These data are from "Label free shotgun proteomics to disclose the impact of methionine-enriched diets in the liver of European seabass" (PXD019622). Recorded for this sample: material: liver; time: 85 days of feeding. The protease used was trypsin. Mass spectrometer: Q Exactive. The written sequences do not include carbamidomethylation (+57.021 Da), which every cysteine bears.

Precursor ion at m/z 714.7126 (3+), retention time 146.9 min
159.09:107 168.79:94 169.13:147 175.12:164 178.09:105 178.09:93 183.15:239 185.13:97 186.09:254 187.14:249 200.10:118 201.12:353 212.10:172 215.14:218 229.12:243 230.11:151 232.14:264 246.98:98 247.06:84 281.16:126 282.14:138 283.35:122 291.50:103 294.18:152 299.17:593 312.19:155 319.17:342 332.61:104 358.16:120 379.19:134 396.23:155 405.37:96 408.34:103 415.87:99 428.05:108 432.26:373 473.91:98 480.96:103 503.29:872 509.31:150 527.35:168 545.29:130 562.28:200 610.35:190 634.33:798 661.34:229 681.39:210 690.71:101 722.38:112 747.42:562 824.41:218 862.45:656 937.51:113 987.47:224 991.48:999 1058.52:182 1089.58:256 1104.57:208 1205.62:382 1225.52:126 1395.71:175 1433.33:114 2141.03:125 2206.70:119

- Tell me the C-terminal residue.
  It is arginine (R).

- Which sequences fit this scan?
  QGLPLTAGAQTLEDLMALSGR 99%

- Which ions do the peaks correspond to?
  175.12 [y(1)] | 232.14 [y(2)] | 319.17 [y(3)] | 432.26 [y(4)] | 503.29 [y(5)] | 634.33 [y(6)] | 747.42 [y(7)] | 862.45 [y(8)] | 991.48 [y(9)] | 1104.57 [y(10)] | 1205.62 [y(11)] | 186.09 [b(2)] | 299.17 [b(3)] | 396.23 [b(4)] | 509.31 [b(5)] | 610.35 [b(6)] | 681.39 [b(7)] | 937.51 [b(10)] | 1395.71 [b(14)] | 281.16 [b(3)-H2O] | 282.14 [b(3)-NH3] | 379.19 [b(4)-NH3] | 185.13 [AL internal] | 187.14 [LT-CO internal] | 200.10 [AQ internal] | 201.12 [LS internal] | 212.10 [QT-H2O internal] | 215.14 [LT internal] | 229.12 [DL internal] | 230.11 [QT internal] | 294.18 [PLT-H2O internal] | 312.19 [PLT internal] | 358.16 [LED internal]

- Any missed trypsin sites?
  None were missed.

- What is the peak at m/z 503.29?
  m/z 503.29 is identified as y(5), representing the last 5 residues (ALSGR), charge 1+.

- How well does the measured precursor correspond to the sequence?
  m/z (calc) = 714.7123; error = +0.4 ppm.

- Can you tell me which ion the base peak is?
  m/z 991.48 is assigned as y(9), that is, the last 9 residues (EDLMALSGR), charge 1+.